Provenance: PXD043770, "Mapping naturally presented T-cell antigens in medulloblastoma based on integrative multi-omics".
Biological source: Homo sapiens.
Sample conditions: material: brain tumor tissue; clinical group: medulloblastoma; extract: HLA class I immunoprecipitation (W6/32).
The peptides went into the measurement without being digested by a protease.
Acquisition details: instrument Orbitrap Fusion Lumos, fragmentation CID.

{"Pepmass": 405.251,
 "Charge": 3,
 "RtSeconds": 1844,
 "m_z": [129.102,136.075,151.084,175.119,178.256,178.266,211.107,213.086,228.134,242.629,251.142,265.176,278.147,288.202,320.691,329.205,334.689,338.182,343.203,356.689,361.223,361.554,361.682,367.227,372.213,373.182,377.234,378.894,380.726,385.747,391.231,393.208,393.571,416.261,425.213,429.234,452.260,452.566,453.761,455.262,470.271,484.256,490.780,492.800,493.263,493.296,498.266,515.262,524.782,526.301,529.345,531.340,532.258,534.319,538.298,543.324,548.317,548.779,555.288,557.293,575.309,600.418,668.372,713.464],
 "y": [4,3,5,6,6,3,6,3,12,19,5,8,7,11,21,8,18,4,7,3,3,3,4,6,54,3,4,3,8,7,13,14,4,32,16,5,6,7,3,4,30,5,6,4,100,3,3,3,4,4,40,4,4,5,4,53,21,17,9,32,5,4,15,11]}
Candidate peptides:
1. KTRDAILQLR: near certain
Chemical formula: C52H96N18O15 | Bond coverage: 7 of 9
Labelled peaks: y1 at 175.119, y2 at 288.202, y3 at 416.261, y4 at 529.345, y4^2+ at 265.176, y6 at 713.464, y8^2+ at 492.800, y9^2+ at 543.324, b4^2+ at 251.142, b6^2+ at 343.203, y9-H2O^2+ at 534.319, b4-NH3 at 484.256, b4-NH3^2+ at 242.629, b5-NH3 at 555.288, b5-NH3^2+ at 278.147, b6-NH3 at 668.372, b6-NH3^2+ at 334.689, b7-NH3^2+ at 391.231, b8-NH3^2+ at 455.262, internal TRD at 373.182